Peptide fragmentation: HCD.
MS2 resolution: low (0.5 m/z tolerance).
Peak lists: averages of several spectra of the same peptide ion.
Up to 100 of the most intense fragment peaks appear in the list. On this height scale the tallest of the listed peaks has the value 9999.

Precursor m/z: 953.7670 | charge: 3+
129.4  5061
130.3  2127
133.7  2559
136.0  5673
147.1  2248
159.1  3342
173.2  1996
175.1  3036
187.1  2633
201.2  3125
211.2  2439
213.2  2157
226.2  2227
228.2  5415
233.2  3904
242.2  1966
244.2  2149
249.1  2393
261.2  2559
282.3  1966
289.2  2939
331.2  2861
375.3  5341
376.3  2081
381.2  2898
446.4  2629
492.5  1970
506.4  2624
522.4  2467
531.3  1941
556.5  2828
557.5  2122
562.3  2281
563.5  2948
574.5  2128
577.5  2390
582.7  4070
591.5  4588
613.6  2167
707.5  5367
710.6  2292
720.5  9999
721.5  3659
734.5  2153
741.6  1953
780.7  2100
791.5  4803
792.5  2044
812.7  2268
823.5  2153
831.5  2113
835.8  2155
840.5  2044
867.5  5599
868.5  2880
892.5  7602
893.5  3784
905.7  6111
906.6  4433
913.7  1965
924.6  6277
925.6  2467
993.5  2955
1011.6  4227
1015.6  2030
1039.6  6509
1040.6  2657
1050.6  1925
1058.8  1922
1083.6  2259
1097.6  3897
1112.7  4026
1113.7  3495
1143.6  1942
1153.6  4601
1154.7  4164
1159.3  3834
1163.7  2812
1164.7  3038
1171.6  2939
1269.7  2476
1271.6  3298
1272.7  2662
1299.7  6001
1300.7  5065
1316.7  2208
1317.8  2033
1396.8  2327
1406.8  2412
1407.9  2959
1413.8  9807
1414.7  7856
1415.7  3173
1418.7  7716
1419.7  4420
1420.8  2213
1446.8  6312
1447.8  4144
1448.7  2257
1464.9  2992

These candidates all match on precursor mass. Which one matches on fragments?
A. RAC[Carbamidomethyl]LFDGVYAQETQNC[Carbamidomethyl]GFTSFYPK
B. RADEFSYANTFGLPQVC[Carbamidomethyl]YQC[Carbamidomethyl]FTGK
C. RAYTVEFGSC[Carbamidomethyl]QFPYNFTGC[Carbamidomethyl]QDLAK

It's C: RAYTVEFGSC[Carbamidomethyl]QFPYNFTGC[Carbamidomethyl]QDLAK. b and y ions matched to peaks: 6 for A, 4 for B and 26 for C.

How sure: 99%
Assigned peaks:
147.1  y1
331.2  y3
446.4  y4
574.5  y5
734.5  y6
791.5  y7
892.5  y8
1039.6  y9
1153.6  y10
1316.7  y11
1413.8  y12
707.5  y12²⁺
228.2  b2
492.5  b4
591.5  b5
720.5  b6
867.5  b7
924.6  b8
1011.6  b9
506.4  b9²⁺
1171.6  b10
1299.7  b11
1446.8  b12
1396.8  y12-NH3
211.2  b2-NH3
993.5  b9-H2O
563.5  a5
577.5  y10²⁺ or b10-H2O²⁺
1143.6  b19²⁺ or a10
721.5  b6 13C
792.5  y7 13C
868.5  b7 13C
893.5  y8 13C
925.6  b8 13C
1040.6  y9 13C
1154.7  y10 13C
1300.7  b11 13C
1317.8  y11 13C
1414.7  y12 13C
1447.8  b12 13C